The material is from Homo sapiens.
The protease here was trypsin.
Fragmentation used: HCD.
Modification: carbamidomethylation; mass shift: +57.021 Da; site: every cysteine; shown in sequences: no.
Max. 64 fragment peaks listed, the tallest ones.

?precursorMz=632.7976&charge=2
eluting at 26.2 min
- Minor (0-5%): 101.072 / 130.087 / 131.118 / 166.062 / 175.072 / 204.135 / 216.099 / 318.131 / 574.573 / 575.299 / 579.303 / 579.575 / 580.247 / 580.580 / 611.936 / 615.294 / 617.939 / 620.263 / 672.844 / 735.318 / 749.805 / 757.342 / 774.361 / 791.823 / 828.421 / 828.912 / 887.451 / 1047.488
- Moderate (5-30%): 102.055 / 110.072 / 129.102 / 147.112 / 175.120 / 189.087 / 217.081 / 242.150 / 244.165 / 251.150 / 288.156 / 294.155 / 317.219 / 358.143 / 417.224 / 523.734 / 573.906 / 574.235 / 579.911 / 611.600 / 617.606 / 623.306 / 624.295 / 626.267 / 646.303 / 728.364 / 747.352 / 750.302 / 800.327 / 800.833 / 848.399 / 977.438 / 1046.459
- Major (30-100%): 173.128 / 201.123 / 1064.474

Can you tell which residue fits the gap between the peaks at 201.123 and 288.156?
gap=87.033; residue=serine (S); residue mass=87.032

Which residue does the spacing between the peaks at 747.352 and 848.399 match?
Here the gap is 101.047, a match for threonine (T) with its residue mass of 101.048.

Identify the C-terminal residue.
Lysine, symbol K.

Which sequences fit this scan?
SISETGDEEGLK
ID confidence: 99%

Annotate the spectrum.
102.055 Imm-E; 129.102 y_1-18; 130.087 y_1-17; 147.112 y_1; 173.128 a_2; 189.087 int SE-28; 201.123 b_2; 217.081 int SE; 288.156 b_3; 317.219 y_3; 318.131 int SET; 523.734 y_10-18(2+); 575.299 y_5; 747.352 y_7; 848.399 y_8; 977.438 y_9; 1046.459 y_10-18; 1064.474 y_10